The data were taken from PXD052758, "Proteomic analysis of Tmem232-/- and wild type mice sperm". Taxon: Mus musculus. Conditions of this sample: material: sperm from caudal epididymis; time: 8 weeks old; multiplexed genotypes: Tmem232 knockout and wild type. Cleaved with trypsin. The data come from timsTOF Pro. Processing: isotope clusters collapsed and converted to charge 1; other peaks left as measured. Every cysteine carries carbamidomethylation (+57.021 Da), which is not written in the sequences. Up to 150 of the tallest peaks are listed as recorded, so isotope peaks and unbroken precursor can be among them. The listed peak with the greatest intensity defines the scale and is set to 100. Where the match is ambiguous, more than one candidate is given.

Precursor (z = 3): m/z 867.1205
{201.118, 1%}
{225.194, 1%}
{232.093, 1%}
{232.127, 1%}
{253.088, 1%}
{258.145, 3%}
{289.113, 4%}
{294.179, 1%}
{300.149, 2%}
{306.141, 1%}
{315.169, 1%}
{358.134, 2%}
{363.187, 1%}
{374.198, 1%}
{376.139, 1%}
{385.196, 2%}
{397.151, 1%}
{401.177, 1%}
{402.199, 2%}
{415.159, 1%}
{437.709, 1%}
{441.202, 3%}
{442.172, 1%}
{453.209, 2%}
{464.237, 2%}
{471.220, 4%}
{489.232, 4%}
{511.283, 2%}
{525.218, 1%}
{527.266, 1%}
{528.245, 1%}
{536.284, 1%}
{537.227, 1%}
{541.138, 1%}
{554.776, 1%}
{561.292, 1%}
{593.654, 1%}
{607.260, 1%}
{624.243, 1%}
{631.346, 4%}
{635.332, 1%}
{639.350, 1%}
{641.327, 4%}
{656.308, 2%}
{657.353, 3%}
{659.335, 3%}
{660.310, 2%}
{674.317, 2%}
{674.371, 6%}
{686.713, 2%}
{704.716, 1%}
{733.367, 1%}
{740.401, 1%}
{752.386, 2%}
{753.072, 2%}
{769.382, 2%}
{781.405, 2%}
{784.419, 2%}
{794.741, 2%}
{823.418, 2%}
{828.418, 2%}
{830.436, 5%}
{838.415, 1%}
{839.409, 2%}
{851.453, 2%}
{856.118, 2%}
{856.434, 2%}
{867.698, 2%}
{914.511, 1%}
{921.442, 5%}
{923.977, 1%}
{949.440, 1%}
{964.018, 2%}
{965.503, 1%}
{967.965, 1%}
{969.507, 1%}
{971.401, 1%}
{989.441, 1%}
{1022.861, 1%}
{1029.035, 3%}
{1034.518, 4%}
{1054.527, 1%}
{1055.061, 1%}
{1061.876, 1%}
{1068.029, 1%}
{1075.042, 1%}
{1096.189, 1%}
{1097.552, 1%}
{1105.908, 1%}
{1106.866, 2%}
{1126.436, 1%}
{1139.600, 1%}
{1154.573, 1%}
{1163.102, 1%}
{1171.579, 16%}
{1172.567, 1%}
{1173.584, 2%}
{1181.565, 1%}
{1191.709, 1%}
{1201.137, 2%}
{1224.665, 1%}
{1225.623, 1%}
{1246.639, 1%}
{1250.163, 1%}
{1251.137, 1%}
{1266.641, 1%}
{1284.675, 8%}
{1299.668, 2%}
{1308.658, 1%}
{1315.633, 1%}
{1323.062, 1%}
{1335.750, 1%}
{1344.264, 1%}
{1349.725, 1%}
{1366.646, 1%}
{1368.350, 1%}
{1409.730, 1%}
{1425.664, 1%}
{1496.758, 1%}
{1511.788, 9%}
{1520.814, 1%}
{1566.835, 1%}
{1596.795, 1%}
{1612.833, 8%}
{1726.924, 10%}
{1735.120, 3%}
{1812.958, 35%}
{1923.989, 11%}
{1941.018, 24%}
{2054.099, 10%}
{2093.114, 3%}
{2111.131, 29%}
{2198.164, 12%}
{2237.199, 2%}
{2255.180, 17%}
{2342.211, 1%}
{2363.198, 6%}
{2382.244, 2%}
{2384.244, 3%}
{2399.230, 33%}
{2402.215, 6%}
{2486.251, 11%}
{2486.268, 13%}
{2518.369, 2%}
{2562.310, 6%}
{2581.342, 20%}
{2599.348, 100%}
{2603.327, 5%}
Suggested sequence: LSGSGSGLQSLTNILHLCSPLTSEK, probability 99%
PTMs: only the fixed ones; Chemical formula: C110H187N31O39S; Monoisotopic mass: 2598.3323 Da; Error: +2.8 ppm; Intensity explained: 66%; Backbone bonds with an ion: 18 of 24; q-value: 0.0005; Source protein: Lysosomal Pro-X carboxypeptidase (Prcp, Q7TMR0); Precursor neutral mass: 2598.340 Da; Order taken from the database: S10-L11, N13-I14, C18-S19, P20-L21, S23-K25
Fragment matches:
232.093 SGS internal
258.145 b3
289.113 SGSG internal
315.169 GSGL internal
363.187 y3
402.199 b5
464.237 y4
471.220 b6-H2O
489.232 b6
528.245 b7-H2O
631.346 a8
641.327 b8-H2O
657.353 y6-NH3
659.335 b8
674.371 y6
769.382 b9-H2O
781.405 y22³⁺
856.434 b10-H2O
921.442 y8
969.507 b11-H2O
1034.518 y9
1154.573 y10-NH3
1163.102 y22-NH3²⁺
1171.579 y10
1266.641 y11-H2O
1284.675 y11
1511.788 y13
1612.833 y14
1812.958 y16
1923.989 y17-NH3
1941.018 y17
2054.099 y18
2093.114 y19-H2O
2111.131 y19
2198.164 y20
2237.199 b22
2255.180 y21
2342.211 y22
2382.244 y23-NH3
2399.230 y23
2486.251 y24
2599.348 p